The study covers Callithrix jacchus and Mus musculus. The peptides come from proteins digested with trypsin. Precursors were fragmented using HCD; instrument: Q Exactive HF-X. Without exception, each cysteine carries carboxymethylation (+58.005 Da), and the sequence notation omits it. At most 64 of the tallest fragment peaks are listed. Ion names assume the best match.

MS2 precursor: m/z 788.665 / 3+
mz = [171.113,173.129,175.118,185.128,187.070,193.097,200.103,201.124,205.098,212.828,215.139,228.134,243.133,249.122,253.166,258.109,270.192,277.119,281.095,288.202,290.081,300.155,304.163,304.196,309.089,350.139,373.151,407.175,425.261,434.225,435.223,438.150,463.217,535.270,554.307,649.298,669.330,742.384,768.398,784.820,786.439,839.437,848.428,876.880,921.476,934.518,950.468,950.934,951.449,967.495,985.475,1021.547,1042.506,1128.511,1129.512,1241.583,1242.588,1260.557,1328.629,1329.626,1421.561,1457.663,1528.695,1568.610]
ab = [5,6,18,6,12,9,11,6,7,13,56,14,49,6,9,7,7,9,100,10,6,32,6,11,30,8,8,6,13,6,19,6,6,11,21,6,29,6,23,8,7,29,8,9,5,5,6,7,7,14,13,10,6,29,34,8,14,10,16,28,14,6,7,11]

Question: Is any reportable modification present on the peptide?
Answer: None.

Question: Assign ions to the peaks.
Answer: y4 434.225; y5 +T 535.270; y8 +EAL 848.428; y9 +H 985.475; y10 +G 1042.506; y12 +GC 1260.557; y13 +C 1421.561; y14 +F 1568.610; y14++ 784.820; y16++ +AL 876.880; b2 +CF 309.089; y9-H2O 967.495; b3-H2O 438.150; a2 281.095; internal-GVA 228.134; internal-FGV 304.163

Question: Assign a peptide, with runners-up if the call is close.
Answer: CFFGVALFCGCGHEALTGTEK
P(correct): 90%
Next best: n/a

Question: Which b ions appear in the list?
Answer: b2.

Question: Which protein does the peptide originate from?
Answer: Myelin proteolipid protein (Plp1, P60202, Mus musculus), residues 25 to 45 (not unique: other genes encoding it, 1).

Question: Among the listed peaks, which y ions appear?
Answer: y4, y5, y8, y9, y10, y12, y13, y14 and y16.

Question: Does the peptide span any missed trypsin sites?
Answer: It has none.